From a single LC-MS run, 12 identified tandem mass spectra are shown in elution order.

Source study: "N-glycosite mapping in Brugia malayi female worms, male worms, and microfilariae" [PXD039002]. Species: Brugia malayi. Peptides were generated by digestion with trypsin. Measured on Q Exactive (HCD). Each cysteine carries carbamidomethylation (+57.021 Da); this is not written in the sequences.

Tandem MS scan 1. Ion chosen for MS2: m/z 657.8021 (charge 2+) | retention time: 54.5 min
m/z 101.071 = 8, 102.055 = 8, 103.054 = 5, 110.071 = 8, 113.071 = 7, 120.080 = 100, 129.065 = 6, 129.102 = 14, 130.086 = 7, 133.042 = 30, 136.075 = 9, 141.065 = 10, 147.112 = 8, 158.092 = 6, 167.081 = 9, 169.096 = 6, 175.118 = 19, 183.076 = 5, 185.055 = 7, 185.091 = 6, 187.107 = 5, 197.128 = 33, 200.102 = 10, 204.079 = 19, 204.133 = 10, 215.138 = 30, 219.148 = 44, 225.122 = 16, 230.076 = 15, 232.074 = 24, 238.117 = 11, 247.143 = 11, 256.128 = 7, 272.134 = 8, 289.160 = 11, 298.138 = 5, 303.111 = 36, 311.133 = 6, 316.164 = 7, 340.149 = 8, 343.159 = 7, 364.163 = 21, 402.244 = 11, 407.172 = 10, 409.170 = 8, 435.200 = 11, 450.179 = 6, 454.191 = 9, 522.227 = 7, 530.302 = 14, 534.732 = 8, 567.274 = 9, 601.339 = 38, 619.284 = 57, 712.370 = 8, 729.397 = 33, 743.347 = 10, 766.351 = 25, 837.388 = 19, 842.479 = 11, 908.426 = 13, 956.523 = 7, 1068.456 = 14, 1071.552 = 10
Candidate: FVCAAFPSACGK (0.99)
PTMs: only the fixed ones
Intensity explained: 50%
Bonds covered: 10 of 11
Measured neutral mass: 1313.590 Da
Fragment annotation:
- immonium F, 120.080
- y1-H2O, 129.102
- y1-NH3, 130.086
- immonium C(cam), 133.042
- y1, 147.112
- y2-NH3, 187.107
- y2, 204.133
- a2, 219.148
- int. PSA-H2O, 238.117
- b2, 247.143
- int. PSA, 256.128
- int. CAA, 303.111
- int. AFP, 316.164
- y3, 364.163
- b3, 407.172
- y4, 435.200
- int. CAAF, 450.179
- y5, 522.227
- y10^2, 534.732
- y6, 619.284
- y7, 766.351
- y8, 837.388
- y9, 908.426
- y10, 1068.456
Likely interfering peptide: ELDNLQAQLNR, 2+, precursor 657.34. Ions: y1 175.118, y2 289.160, y3 402.244, y4 530.302, y5 601.339, y6 729.397, y7 842.479, y8 956.523, y9 1071.552

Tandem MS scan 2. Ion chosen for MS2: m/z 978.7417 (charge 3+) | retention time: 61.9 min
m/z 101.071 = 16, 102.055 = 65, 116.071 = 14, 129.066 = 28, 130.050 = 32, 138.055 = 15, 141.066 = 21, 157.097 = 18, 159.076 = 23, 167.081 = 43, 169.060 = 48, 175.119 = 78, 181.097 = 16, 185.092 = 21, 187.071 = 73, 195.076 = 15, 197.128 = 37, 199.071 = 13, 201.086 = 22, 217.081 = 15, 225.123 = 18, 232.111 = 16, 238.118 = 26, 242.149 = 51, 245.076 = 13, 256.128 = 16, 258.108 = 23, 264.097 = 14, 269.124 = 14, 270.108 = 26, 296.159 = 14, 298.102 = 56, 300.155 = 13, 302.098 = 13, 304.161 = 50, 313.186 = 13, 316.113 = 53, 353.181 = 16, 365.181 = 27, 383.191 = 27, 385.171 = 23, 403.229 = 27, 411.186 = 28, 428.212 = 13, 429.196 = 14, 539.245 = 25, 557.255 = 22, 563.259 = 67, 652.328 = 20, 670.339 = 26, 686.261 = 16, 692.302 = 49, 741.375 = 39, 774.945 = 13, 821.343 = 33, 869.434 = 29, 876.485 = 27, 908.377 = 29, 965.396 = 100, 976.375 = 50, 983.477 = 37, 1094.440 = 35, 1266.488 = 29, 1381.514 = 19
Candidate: EGEIQLAGANPSAEGEDGDEGSEECVER (0.99)
PTMs: only the fixed ones
Intensity explained: 80%
Bonds covered: 19 of 27
Measured neutral mass: 2933.203 Da
Fragment annotation:
- immonium Q, 101.071
- a1, 102.055
- int. AG, 129.066
- int. PS-CO, 157.097
- a2, 159.076
- int. PS-H2O, 167.081
- b2-H2O, 169.060
- y1, 175.119
- int. PS, 185.092
- b2, 187.071
- int. SE-H2O, 199.071
- int. AE, 201.086
- int. SE, 217.081
- int. PSA-H2O, 238.118
- int. IQ, 242.149
- int. ED, 245.076
- int. PSA, 256.128
- int. AEG, 258.108
- b3-H2O, 298.102
- int. GEI, 300.155
- int. GED, 302.098
- y2, 304.161
- int. QLA, 313.186
- b3, 316.113
- int. PSAE, 385.171
- y3, 403.229
- b4-H2O, 411.186
- int. GEIQ, 428.212
- b4, 429.196
- b5-H2O, 539.245
- b5, 557.255
- y4, 563.259
- b6-H2O, 652.328
- b6, 670.339
- y5, 692.302
- b7, 741.375
- y6, 821.343
- b9, 869.434
- y7, 908.377
- y8, 965.396
- y18^2, 976.375
- b10, 983.477
- y9, 1094.440
- y11, 1266.488
- y12, 1381.514

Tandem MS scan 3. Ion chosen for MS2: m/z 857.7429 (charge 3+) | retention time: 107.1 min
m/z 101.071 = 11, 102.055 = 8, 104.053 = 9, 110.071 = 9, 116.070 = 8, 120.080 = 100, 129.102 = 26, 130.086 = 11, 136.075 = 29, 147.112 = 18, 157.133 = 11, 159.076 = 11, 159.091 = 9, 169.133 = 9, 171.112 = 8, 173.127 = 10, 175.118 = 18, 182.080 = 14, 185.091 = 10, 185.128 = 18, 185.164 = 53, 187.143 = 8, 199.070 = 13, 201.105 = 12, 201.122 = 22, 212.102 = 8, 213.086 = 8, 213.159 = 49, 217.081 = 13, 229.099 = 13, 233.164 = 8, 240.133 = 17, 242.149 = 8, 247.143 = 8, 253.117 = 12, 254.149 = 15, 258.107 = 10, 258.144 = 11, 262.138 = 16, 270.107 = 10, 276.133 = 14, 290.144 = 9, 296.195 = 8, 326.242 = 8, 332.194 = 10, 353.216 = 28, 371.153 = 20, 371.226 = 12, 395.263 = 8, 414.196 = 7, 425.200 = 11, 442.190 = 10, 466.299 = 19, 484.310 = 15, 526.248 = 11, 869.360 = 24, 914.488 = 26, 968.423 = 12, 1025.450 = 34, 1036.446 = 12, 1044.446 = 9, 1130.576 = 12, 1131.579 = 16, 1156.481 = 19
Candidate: VIISAPSADAPM[Oxidation]FVMGVNNDTYDK (0.85)
PTMs: oxidation on M12
Intensity explained: 60%
Bonds covered: 11 of 23
Measured neutral mass: 2570.207 Da
Fragment annotation:
- immonium M, 104.053
- immonium F, 120.080
- y1-H2O, 129.102
- y1-NH3, 130.086
- immonium Y, 136.075
- y1, 147.112
- int. SA, 159.076
- int. IS-CO, 173.127
- int. PS, 185.091
- a2, 185.164
- int. DT-H2O, 199.070
- int. IS, 201.122
- b2, 213.159
- int. DT, 217.081
- int. FV, 247.143
- int. ADA, 258.107
- y2, 262.138
- b3, 326.242
- int. PSAD, 371.153
- b4-H2O, 395.263
- y3, 425.200
- int. PSADA, 442.190
- b5-H2O, 466.299
- b5, 484.310
- y4, 526.248
- y7, 869.360
- y8, 968.423
- y9, 1025.450
- y19^2, 1044.446
- y10, 1156.481

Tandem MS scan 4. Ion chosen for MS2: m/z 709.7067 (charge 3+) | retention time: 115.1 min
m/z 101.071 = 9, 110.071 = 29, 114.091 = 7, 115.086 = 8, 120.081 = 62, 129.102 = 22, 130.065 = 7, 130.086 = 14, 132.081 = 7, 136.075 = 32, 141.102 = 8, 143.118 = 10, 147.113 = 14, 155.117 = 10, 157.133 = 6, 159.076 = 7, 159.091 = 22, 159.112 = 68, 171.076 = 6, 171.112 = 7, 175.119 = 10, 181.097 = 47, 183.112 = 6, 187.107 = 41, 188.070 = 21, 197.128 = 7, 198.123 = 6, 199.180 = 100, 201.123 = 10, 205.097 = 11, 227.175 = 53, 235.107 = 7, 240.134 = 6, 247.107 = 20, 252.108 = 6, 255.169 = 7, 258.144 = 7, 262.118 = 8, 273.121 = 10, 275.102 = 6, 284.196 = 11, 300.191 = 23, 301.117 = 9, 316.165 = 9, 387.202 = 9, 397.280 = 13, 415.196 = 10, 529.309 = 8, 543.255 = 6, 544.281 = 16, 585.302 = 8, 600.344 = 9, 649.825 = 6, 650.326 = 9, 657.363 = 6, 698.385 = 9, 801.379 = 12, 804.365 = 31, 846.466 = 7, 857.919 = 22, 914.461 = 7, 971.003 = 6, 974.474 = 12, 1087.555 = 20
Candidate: SVLIISTDPAHNISDAFAQK (0.90)
PTMs: none
Intensity explained: 34%
Bonds covered: 6 of 19
Measured neutral mass: 2126.098 Da
Fragment annotation:
- immonium Q, 101.071
- immonium H, 110.071
- immonium F, 120.081
- y1-H2O, 129.102
- y1-NH3, 130.086
- y1, 147.113
- a2, 159.112
- b2, 187.107
- y2-NH3, 258.144
- b3, 300.191
- y12^2, 649.825
- y12^2 13C, 650.326
- y15^2, 801.379
- y16^2, 857.919
- y17^2, 914.461
- y18^2, 971.003

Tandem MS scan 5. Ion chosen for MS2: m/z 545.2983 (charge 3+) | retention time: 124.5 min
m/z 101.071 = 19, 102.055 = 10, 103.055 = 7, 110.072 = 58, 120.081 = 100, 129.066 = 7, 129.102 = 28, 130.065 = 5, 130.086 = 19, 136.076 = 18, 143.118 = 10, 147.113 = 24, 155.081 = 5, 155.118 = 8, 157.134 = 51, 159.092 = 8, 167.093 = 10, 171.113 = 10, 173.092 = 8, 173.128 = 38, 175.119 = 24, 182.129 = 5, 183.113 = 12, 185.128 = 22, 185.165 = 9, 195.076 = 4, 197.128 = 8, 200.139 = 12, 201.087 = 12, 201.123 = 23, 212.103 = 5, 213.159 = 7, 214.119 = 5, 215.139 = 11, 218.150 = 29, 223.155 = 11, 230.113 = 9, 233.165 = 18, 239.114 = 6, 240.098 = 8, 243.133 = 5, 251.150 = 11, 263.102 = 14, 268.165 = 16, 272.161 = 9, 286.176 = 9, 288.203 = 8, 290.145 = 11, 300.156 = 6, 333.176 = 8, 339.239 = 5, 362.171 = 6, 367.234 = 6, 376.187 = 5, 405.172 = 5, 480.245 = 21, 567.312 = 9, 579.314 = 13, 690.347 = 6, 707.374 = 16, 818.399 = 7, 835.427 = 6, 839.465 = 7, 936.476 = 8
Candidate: ALTVAELTQQVFDAK (0.99)
PTMs: none
Intensity explained: 65%
Bonds covered: 10 of 14
Measured neutral mass: 1632.873 Da
Fragment annotation:
- immonium Q, 101.071
- immonium E, 102.055
- immonium F, 120.081
- y1-H2O, 129.102
- y1-NH3, 130.086
- int. VA-CO, 143.118
- y1, 147.113
- a2, 157.134
- y3^2, 167.093
- int. VA, 171.113
- int. AE-CO, 173.092
- b2, 185.128
- int. LT-H2O, 197.128
- y2-H2O, 200.139
- int. AE, 201.087
- y2-NH3, 201.123
- int. TQ-H2O, 212.103
- int. LT, 215.139
- y2, 218.150
- int. TQ, 230.113
- int. EL, 243.133
- int. FD, 263.102
- b3-H2O, 268.165
- int. TVA, 272.161
- b3, 286.176
- int. VAE, 300.156
- y3, 333.176
- int. VFD, 362.171
- b4-H2O, 367.234
- y4, 480.245
- b6-H2O, 567.312
- y5, 579.314
- y6-NH3, 690.347
- y6, 707.374
- y7-NH3, 818.399
- y7, 835.427
- y8, 936.476

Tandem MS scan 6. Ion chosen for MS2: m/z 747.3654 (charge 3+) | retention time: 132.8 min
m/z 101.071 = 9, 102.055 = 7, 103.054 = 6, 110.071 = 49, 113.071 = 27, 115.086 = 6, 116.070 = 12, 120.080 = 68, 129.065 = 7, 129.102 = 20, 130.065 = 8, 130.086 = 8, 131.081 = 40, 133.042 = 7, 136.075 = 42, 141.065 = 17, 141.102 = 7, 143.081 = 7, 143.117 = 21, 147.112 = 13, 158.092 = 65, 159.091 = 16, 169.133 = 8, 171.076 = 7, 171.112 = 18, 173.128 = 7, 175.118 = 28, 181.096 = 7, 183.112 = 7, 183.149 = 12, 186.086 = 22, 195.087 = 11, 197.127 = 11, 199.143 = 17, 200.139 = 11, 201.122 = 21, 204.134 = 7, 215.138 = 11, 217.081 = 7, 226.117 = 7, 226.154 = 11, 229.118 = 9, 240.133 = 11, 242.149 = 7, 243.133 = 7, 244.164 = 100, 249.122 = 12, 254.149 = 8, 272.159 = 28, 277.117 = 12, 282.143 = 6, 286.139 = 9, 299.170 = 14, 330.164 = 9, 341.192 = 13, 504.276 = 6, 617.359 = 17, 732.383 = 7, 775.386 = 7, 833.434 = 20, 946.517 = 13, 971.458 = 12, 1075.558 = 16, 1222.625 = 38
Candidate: NAIGIDLGTTYSCVGVFMHGK (0.90)
PTMs: only the fixed ones
Intensity explained: 38%
Bonds covered: 6 of 20
Measured neutral mass: 2239.074 Da
Fragment annotation:
- immonium H, 110.071
- immonium F, 120.080
- y1-H2O, 129.102
- y1-NH3, 130.086
- immonium C(cam), 133.042
- immonium Y, 136.075
- y1, 147.112
- a2, 158.092
- b2, 186.086
- y2, 204.134
- int. AIG, 242.149
- int. LGT-H2O, 254.149
- int. LGT, 272.159
- b3-NH3, 282.143
- int. GID, 286.139
- b3, 299.170
- y3, 341.192
- y7, 775.386
- y18^2, 971.458

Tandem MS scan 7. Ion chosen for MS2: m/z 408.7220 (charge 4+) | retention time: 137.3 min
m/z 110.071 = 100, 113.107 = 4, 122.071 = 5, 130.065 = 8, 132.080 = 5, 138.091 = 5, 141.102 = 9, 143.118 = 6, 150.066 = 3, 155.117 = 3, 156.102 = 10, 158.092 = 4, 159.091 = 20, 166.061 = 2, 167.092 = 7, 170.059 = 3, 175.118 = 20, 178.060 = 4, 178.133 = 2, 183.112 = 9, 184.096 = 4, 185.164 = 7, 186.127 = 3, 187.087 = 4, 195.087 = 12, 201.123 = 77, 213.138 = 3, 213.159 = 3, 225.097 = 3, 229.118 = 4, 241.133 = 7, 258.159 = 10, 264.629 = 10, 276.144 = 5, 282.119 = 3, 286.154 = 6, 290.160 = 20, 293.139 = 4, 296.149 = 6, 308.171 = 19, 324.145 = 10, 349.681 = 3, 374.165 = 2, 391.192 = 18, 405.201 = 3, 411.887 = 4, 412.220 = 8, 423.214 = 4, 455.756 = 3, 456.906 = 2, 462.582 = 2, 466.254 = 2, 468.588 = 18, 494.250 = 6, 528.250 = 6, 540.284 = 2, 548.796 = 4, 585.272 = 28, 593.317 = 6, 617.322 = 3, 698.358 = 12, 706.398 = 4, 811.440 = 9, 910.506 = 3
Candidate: DLGLHWVILGHSER (0.99)
PTMs: none
Intensity explained: 75%
Bonds covered: 10 of 13
Measured neutral mass: 1630.859 Da
Fragment annotation:
- immonium H, 110.071
- y1-NH3, 158.092
- immonium W, 159.091
- int. GH-CO, 167.092
- y1, 175.118
- int. VI-CO, 185.164
- int. GH, 195.087
- a2, 201.123
- int. VI, 213.159
- int. HS, 225.097
- b2, 229.118
- int. WV-CO, 258.159
- y4^2, 264.629
- int. GHS, 282.119
- int. WV, 286.154
- y5^2, 293.139
- int. HW-CO, 296.149
- int. GLH, 308.171
- int. HW, 324.145
- y6^2, 349.681
- y3-NH3, 374.165
- y3, 391.192
- y10^3, 411.887
- int. HWV, 423.214
- y8^2, 455.756
- y12^3, 468.588
- int. GLHW, 494.250
- y4, 528.250
- y9-NH3^2, 540.284
- y9^2, 548.796
- y5, 585.272
- y10^2, 617.322
- y6, 698.358
- y7, 811.440
- y8, 910.506

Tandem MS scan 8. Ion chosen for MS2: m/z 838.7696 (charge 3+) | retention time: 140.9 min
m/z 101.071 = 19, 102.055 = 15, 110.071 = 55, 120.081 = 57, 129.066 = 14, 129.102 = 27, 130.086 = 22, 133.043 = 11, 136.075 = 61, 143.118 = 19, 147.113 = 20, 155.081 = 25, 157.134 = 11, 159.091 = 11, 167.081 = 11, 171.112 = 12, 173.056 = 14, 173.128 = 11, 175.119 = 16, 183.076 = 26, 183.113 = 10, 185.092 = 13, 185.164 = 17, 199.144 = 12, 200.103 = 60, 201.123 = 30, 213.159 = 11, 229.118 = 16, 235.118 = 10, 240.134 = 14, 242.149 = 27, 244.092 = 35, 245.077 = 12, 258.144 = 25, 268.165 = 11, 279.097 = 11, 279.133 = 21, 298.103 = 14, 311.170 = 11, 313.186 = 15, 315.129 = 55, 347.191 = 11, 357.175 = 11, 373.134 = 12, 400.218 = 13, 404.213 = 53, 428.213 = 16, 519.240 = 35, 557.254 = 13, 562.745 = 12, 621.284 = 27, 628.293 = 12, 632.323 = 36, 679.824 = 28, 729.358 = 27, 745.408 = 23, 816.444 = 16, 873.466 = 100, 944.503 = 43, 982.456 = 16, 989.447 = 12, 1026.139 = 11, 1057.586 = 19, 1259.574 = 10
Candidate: AQDIEAGDGTTTVVVIAGALLDGAEK (0.99)
PTMs: none
Intensity explained: 64%
Bonds covered: 16 of 25
Measured neutral mass: 2513.287 Da
Fragment annotation:
- immonium Q, 101.071
- immonium E, 102.055
- int. AG, 129.066
- y1-H2O, 129.102
- y1-NH3, 130.086
- y1, 147.113
- int. GD, 173.056
- int. TV-CO, 173.128
- b2-NH3, 183.076
- int. TV-H2O, 183.113
- int. VI-CO, 185.164
- int. VV, 199.144
- b2, 200.103
- int. TV, 201.123
- int. VI, 213.159
- int. DI, 229.118
- int. IAG, 242.149
- int. QD, 244.092
- y2-H2O, 258.144
- b3-NH3, 298.103
- int. IAGA, 313.186
- b3, 315.129
- y3, 347.191
- int. QDI, 357.175
- int. EAGD, 373.134
- a4, 400.218
- y4, 404.213
- b4, 428.213
- y5, 519.240
- b5, 557.254
- b6, 628.293
- y6, 632.323
- y7, 745.408
- y8, 816.444
- y9, 873.466
- y10, 944.503
- y11, 1057.586
- b13, 1259.574

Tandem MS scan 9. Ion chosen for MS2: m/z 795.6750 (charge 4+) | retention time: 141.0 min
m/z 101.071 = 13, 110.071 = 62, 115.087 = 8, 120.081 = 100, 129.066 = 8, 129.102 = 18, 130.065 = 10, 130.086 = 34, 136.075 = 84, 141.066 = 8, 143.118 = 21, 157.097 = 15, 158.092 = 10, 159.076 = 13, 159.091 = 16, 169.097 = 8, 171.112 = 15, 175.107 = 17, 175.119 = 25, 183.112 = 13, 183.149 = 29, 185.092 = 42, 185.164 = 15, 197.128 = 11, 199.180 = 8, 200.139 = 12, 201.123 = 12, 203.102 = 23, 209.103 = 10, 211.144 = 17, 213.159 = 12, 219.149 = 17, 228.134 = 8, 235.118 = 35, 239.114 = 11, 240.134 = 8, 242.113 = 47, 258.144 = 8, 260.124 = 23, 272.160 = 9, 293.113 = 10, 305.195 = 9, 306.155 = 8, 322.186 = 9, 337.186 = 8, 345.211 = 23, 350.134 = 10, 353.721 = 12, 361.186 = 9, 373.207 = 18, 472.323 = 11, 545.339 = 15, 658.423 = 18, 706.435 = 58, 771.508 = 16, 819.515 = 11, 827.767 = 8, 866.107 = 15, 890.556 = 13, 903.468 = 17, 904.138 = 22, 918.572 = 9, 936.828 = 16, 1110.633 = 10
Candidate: TTGIVLDTGDGVTHTVPIYEGYALPHAILR (0.90)
PTMs: none
Intensity explained: 67%
Bonds covered: 10 of 29
Measured neutral mass: 3178.671 Da
Fragment annotation:
- immonium H, 110.071
- int. GV-CO, 129.102
- immonium Y, 136.075
- int. TG-H2O, 141.066
- int. GI-CO, 143.118
- int. GV, 157.097
- y1-NH3, 158.092
- int. TG, 159.076
- int. GI, 171.112
- a2, 175.107
- y1, 175.119
- int. VT-H2O, 183.112
- int. PI-CO, 183.149
- b2-H2O, 185.092
- int. IV-CO, 185.164
- int. VP, 197.128
- int. VT, 201.123
- b2, 203.102
- int. HA, 209.103
- int. PI, 211.144
- int. IV, 213.159
- int. PH, 235.118
- int. TH, 239.114
- int. GVT-H2O, 240.134
- b3-H2O, 242.113
- int. GVT, 258.144
- b3, 260.124
- int. TGI, 272.160
- int. YE, 293.113
- y5^2, 305.195
- int. PHA, 306.155
- int. HAI, 322.186
- y6-NH3^2, 345.211
- int. YEG, 350.134
- y6^2, 353.721
- b4, 373.207
- y4, 472.323
- y6, 706.435
- y7, 819.515
- y8, 890.556
- y10, 1110.633

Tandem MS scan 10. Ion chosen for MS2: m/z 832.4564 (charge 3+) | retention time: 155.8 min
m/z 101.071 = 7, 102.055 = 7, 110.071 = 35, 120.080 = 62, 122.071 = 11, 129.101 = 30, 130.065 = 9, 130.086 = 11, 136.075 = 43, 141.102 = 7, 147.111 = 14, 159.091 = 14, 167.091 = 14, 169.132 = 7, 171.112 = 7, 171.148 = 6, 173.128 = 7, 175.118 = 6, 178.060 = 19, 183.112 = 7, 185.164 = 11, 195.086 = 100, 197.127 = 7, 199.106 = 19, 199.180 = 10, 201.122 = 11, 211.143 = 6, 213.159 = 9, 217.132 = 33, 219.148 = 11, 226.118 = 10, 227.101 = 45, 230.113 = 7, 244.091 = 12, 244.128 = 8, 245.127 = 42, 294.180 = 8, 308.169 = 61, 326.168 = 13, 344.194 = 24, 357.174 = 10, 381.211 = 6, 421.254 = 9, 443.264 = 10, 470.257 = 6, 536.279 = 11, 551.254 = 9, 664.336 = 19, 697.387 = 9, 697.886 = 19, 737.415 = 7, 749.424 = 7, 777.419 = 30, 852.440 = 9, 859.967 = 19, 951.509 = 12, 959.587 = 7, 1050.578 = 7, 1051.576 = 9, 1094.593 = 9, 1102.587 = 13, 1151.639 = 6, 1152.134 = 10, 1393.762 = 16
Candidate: GHIIDQIPEVPFVVVDKVESFK (0.99)
PTMs: none
Intensity explained: 75%
Bonds covered: 14 of 21
Measured neutral mass: 2494.347 Da
Fragment annotation:
- immonium Q, 101.071
- immonium E, 102.055
- immonium H, 110.071
- immonium F, 120.080
- y1-H2O, 129.101
- y1-NH3, 130.086
- y1, 147.111
- a2, 167.091
- int. VP-CO, 169.132
- b2, 195.086
- int. VP, 197.127
- int. PE-CO, 199.106
- int. IP, 211.143
- int. PF-CO, 217.132
- int. PE, 227.101
- int. DQ, 244.091
- int. DK, 244.128
- int. PF, 245.127
- y2, 294.180
- b3, 308.169
- int. PEV, 326.168
- int. VPF, 344.194
- int. IDQ, 357.174
- y3, 381.211
- b4, 421.254
- int. VPFV, 443.264
- int. IIDQ, 470.257
- b5, 536.279
- b6, 664.336
- y12^2, 697.387
- y6, 737.415
- a7, 749.424
- b7, 777.419
- y7, 852.440
- y15^2, 859.967
- y8, 951.509
- y9, 1050.578
- y9 13C, 1051.576
- y19^2, 1094.593
- b10, 1102.587
- y12, 1393.762

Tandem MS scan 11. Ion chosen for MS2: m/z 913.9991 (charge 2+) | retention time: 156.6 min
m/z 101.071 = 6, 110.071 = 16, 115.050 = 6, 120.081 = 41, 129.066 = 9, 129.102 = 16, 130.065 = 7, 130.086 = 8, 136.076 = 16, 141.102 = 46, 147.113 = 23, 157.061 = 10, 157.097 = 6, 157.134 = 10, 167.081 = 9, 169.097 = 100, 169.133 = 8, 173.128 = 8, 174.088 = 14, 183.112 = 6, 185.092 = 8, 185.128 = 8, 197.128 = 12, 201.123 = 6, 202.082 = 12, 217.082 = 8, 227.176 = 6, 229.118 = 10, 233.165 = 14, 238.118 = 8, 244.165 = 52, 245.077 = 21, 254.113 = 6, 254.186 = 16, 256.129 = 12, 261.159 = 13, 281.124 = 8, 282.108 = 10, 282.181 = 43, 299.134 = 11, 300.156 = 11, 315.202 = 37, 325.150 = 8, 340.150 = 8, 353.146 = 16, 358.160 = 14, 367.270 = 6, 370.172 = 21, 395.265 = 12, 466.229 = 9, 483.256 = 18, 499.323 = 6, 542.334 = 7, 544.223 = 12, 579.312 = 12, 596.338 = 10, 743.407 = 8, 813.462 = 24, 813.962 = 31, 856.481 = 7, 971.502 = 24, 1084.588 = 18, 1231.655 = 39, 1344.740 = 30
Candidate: NSPAILFIDELDAIAPK (0.99)
PTMs: none
Intensity explained: 83%
Bonds covered: 10 of 16
Measured neutral mass: 1825.984 Da
Fragment annotation:
- immonium F, 120.081
- y1-H2O, 129.102
- y1-NH3, 130.086
- int. PA-CO, 141.102
- y1, 147.113
- int. SP-CO, 157.097
- int. AI-CO, 157.134
- int. SP-H2O, 167.081
- int. PA, 169.097
- a2, 174.088
- int. SP, 185.092
- int. AI, 185.128
- int. ID-CO, 201.123
- b2, 202.082
- int. DE-CO, 217.082
- int. IL, 227.176
- int. ID, 229.118
- int. LF-CO, 233.165
- int. SPA-H2O, 238.118
- y2, 244.165
- int. DE, 245.077
- int. SPA, 256.129
- int. LF, 261.159
- b3-H2O, 281.124
- b3-NH3, 282.108
- int. PAI, 282.181
- b3, 299.134
- int. LDA, 300.156
- y3, 315.202
- int. IDE-H2O, 340.150
- b4-NH3, 353.146
- int. IDE, 358.160
- b4, 370.172
- int. PAIL, 395.265
- b5-NH3, 466.229
- b5, 483.256
- y5, 499.323
- int. PAILF, 542.334
- b6-NH3, 579.312
- b6, 596.338
- b7, 743.407
- y15^2, 813.462
- y15^2 13C, 813.962
- y10, 1084.588
- y11, 1231.655
- y12, 1344.740

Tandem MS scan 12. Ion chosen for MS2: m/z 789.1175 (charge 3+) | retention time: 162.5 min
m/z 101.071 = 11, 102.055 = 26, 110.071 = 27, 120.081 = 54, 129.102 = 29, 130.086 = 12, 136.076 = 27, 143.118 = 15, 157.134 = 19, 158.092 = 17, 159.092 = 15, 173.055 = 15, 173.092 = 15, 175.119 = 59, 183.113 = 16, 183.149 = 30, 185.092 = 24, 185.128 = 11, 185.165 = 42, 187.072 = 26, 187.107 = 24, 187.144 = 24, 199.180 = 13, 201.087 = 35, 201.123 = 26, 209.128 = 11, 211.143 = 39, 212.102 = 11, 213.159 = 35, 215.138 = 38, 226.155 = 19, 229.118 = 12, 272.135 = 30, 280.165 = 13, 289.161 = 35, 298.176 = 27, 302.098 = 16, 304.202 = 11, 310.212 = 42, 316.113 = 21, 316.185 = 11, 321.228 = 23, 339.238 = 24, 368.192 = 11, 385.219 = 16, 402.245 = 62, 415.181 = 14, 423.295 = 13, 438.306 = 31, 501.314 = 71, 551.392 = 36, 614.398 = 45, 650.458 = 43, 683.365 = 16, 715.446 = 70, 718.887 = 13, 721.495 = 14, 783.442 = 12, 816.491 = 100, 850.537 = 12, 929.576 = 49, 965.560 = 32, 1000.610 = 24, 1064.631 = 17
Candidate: KPIVIVAEDVDGEALTTLVLNR (0.99)
PTMs: none
Intensity explained: 78%
Bonds covered: 18 of 21
Measured neutral mass: 2364.331 Da
Fragment annotation:
- immonium E, 102.055
- int. AL-CO, 157.134
- y1-NH3, 158.092
- int. DG, 173.055
- int. AE-CO, 173.092
- y1, 175.119
- int. AL, 185.128
- int. IV-CO, 185.165
- int. GE, 187.072
- int. LT-CO, 187.144
- int. AE, 201.087
- b2-NH3, 209.128
- b4-NH3^2, 211.143
- int. IV, 213.159
- int. LT, 215.138
- b2, 226.155
- y2-NH3, 272.135
- y2, 289.161
- int. LTT-H2O, 298.176
- int. DGE, 302.098
- int. PIV, 310.212
- int. AED, 316.113
- int. LTT, 316.185
- b3-H2O, 321.228
- b3, 339.238
- y3-NH3, 385.219
- y3, 402.245
- int. VAED, 415.181
- int. PIVI, 423.295
- b4, 438.306
- y4, 501.314
- b5, 551.392
- y5, 614.398
- b6, 650.458
- b13^2, 683.365
- y6, 715.446
- b14^2, 718.887
- b7, 721.495
- parent-NH3^3, 783.442
- y7, 816.491
- b8, 850.537
- y8, 929.576
- b9, 965.560
- y9, 1000.610
- b10, 1064.631